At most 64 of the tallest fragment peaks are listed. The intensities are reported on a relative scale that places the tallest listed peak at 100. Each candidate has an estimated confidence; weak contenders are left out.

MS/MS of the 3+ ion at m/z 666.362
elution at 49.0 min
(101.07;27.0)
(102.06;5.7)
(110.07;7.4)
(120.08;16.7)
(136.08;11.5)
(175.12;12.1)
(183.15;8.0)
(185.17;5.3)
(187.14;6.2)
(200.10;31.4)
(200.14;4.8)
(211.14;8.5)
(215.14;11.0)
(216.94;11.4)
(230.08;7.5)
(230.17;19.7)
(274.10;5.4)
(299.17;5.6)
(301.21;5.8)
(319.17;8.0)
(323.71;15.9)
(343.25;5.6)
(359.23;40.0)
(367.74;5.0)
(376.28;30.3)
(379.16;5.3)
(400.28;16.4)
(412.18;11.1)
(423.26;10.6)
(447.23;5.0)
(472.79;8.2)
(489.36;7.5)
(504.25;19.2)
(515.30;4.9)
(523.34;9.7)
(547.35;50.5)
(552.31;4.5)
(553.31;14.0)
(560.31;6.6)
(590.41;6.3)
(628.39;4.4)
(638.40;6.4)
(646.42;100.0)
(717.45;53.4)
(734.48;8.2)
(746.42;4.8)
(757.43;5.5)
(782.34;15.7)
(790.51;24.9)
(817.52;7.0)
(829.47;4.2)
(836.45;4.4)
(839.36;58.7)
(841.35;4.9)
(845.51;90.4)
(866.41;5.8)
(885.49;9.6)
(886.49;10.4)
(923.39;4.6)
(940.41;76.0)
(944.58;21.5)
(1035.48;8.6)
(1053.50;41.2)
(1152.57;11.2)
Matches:
#1 [+229.1629]-AVFVAQVLTGDYGQGSR: 0.99
Mods: a TMT 6/10/11-plex tag on the N-terminus | Intensity explained: 69% | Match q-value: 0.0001
What each peak is: 101.07 [imm Q]; 120.08 [imm F]; 136.08 [imm Y]; 175.12 [y(1)]; 187.14 [internal LT-CO]; 200.10 [internal AQ]; 215.14 [internal LT]; 230.17 [cleaved tag]; 274.10 [internal TGD]; 299.17 [internal VAQ]; 301.21 [b(1)]; 319.17 [y(3)]; 400.28 [b(2)]; 447.23 [y(4)]; 504.25 [y(5)]; 547.35 [b(3)]; 646.42 [b(4)]; 717.45 [b(5)]; 782.34 [y(7)]; 817.52 [a(6)]; 839.36 [y(8)]; 845.51 [b(6)]; 923.39 [y(9)-NH3]; 940.41 [y(9)]; 944.58 [b(7)]; 1035.48 [y(10)-H2O]; 1053.50 [y(10)]; 1152.57 [y(11)]

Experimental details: Organism of origin: Rattus norvegicus. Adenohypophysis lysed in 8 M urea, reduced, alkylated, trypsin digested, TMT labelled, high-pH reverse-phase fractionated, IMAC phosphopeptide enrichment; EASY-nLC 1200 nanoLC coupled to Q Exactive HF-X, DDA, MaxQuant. The sample: material: adenohypophysis; multiplexed conditions: negative control and GnRH (gonadorelin) treated. Protein cleavage by trypsin. How were the ions fragmented? By HCD.